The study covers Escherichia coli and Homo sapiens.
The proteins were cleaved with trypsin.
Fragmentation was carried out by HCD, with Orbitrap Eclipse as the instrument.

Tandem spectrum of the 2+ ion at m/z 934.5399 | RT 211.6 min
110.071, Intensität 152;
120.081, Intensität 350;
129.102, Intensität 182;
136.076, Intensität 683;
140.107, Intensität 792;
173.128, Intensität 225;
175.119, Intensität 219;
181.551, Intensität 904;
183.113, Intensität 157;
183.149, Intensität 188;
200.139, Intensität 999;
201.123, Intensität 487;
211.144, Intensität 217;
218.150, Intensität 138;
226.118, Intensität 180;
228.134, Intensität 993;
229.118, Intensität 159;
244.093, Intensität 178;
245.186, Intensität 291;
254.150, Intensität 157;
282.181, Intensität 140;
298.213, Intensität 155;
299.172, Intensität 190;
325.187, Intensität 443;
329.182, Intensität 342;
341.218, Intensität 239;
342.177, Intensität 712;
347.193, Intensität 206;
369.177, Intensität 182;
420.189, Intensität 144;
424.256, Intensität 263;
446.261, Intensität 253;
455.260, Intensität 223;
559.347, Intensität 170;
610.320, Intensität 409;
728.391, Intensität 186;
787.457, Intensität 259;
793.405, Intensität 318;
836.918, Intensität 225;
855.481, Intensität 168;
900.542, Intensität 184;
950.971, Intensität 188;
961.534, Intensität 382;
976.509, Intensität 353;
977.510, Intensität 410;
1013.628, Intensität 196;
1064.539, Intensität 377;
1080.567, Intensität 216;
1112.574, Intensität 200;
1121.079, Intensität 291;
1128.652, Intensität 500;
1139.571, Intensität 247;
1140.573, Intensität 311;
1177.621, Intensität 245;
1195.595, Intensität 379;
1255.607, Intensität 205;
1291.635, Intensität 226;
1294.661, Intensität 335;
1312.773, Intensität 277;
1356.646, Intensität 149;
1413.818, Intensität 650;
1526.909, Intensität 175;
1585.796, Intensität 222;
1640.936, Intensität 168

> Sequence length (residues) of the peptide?
Number of residues: 16.

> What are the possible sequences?
NINITK(prop)DLLDLLVEAK
Match confidence: probable, 90%

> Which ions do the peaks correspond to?
129.102 -> y1-H2O; 200.139 -> a2; 201.123 -> y2-NH3; 218.150 -> y2; 228.134 -> b2; 329.182 -> y3-H2O; 341.218 -> int. INI; 342.177 -> b3; 347.193 -> y3; 446.261 -> y4; 455.260 -> b4; 559.347 -> y5; 787.457 -> y7; 900.542 -> y8; 1013.628 -> y9; 1128.652 -> y10; 1312.773 -> y11; 1413.818 -> y12; 1526.909 -> y13; 1640.936 -> y14